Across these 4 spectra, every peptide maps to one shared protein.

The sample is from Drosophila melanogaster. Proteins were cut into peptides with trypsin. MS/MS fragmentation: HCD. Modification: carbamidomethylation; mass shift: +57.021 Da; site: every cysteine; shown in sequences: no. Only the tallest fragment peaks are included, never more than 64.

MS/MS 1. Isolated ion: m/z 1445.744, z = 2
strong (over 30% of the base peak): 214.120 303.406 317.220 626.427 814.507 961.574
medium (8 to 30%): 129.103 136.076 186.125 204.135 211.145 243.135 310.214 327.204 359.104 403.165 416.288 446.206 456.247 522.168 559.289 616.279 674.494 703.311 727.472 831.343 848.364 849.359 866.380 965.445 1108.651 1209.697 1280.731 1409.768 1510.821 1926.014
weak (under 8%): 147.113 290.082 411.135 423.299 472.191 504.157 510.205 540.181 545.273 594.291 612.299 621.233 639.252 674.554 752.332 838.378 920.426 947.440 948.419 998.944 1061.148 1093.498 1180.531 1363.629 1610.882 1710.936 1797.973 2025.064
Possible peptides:
1. NVIECSYVQSTVTEATFFSTPLVLGK - confident, 99%
Fragment assignments:
y1-H2O	129.103
immonium Y	136.076
y1	147.113
a2	186.125
y2	204.135
int. PL	211.145
b2	214.120
int. IE	243.135
int. EC	290.082
int. PLV	310.214
y3	317.220
b3	327.204
int. IEC	403.165
int. CSY	411.135
y4	416.288
int. PLVL	423.299
b4	456.247
int. CSYV	510.205
int. ECSY	540.181
b5	616.279
y6	626.427
b6	703.311
y7	727.472
y8	814.507
a7	838.378
b7-H2O	848.364
b7-H2O iso1	849.359
b7	866.380
b8-H2O	947.440
b8-NH3	948.419
y9	961.574
b8	965.445
b9	1093.498
y10	1108.651
b10	1180.531
y11	1209.697
y12	1280.731
b12-NH3	1363.629
y13	1409.768
y14	1510.821
y16	1710.936
y17	1797.973
y18	1926.014

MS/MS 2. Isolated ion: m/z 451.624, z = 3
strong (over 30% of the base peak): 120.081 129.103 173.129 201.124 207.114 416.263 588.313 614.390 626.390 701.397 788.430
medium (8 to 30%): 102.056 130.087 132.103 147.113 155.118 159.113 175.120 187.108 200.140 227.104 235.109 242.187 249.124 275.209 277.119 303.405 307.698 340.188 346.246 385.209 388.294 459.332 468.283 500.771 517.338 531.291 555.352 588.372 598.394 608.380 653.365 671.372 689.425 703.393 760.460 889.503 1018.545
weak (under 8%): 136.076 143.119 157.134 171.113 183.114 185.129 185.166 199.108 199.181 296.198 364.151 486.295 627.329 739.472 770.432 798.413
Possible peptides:
1. KLLEAAIPELKK - confident, 99%
Fragment assignments:
immonium E	102.056
y1-H2O	129.103
y1-NH3	130.087
y1	147.113
b2	242.187
y2	275.209
y5^2	307.698
int. IPE	340.188
int. LEAA	385.209
y3	388.294
int. PELK	468.283
y4	517.338
b5	555.352
a6	598.394
b6-H2O	608.380
y5	614.390
b6	626.390
b7	739.472

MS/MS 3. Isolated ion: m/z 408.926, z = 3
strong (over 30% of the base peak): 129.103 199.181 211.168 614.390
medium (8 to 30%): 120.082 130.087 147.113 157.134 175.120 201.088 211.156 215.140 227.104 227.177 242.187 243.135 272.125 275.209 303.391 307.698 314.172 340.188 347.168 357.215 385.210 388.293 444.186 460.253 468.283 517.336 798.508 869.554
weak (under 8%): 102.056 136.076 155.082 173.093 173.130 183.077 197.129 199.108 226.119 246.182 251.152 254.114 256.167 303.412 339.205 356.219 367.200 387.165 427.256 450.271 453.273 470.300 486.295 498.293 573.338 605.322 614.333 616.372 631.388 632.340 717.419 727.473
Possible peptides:
1. LLEAAIPELKK - confident, 99%
Fragment assignments:
immonium E	102.056
y1-H2O	129.103
y1-NH3	130.087
y1	147.113
a2	199.181
b2	227.177
int. EAA-H2O	254.114
int. AAI	256.167
int. EAA	272.125
y2	275.209
y5^2	307.698
int. LEA	314.172
int. IPE	340.188
b3	356.219
int. LEAA	385.210
y3	388.293
b4	427.256
int. IPEL	453.273
int. PELK	468.283
a5	470.300
b5	498.293
y4	517.336
y5	614.390
y6	727.473
y7	798.508
y8	869.554

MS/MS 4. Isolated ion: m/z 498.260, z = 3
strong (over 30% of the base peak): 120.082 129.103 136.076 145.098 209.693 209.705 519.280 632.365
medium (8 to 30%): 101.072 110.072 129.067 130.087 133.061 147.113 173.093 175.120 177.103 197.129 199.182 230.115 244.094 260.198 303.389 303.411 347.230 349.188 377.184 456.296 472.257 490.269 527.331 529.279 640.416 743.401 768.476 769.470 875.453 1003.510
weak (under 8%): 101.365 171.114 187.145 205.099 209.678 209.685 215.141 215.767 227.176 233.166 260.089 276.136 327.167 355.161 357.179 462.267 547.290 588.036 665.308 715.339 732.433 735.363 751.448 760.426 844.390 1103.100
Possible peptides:
1. TAGFIGADQLGDSLK - probable, 90%
Fragment assignments:
immonium Q	101.072
immonium F	120.082
int. AG	129.067
y1-H2O	129.103
y1-NH3	130.087
a2	145.098
y1	147.113
int. IG	171.114
b2	173.093
int. GF-CO	177.103
int. GF	205.099
b3	230.115
int. DQ	244.094
int. GDS	260.089
y2	260.198
int. AGF	276.136
y3	347.230
a4	349.188
int. DQL	357.179
b4	377.184
b5-H2O	472.257
b5	490.269
y5	519.280
b6-H2O	529.279
b6	547.290
y6	632.365
b8-H2O	715.339
y7-NH3	743.401
y7	760.426
b9-NH3	844.390
y8	875.453
y10	1003.510

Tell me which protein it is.
Malate dehydrogenase, mitochondrial (Mdh2, Q9VEB1).

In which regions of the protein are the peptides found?
TAGFIGADQLGDSLK (77-91), NVIECSYVQSTVTEATFFSTPLVLGK (271-296), KLLEAAIPELKK (314-325), LLEAAIPELKK (315-325).

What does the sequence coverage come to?
53 of its 336 residues (16%).